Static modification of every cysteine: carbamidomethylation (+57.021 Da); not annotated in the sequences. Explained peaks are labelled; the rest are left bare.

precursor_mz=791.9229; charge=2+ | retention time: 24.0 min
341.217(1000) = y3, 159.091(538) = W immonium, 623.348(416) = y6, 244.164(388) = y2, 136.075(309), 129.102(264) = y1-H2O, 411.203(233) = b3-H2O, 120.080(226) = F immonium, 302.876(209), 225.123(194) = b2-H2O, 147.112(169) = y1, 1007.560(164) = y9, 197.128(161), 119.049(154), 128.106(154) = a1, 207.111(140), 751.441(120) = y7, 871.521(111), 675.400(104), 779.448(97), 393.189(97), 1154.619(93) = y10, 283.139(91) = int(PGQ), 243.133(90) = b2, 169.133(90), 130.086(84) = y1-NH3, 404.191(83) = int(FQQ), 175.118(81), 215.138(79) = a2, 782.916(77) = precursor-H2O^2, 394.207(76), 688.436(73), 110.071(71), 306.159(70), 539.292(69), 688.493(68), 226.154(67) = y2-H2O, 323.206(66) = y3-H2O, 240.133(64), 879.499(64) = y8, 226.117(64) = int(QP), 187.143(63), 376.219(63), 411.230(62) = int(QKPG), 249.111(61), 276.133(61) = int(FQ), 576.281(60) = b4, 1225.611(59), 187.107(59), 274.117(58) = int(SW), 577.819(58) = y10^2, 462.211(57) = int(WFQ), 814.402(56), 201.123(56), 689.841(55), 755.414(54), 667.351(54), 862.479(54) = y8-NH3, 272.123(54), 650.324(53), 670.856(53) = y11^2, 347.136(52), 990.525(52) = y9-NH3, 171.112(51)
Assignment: (+42.01)-LSWFQQKPGQPPK - highly likely, 85%; else something unlisted - less likely, 15%
Mods: acetylation on the N-terminus; Molecular formula: C75H111N19O19; Theoretical neutral mass: 1581.8304 Da; Mass error: +0.6 ppm; Share of listed intensity explained: 65%; Cleavages seen: 9 of 12; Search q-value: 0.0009; Precursor neutral mass: 1581.831 Da

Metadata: Organism(s): Mus musculus. Conditions of this sample: treatment: anti-DBT antibody pull-down. For digestion, trypsin was used. The instrument was Q Exactive, and the fragmentation method was HCD.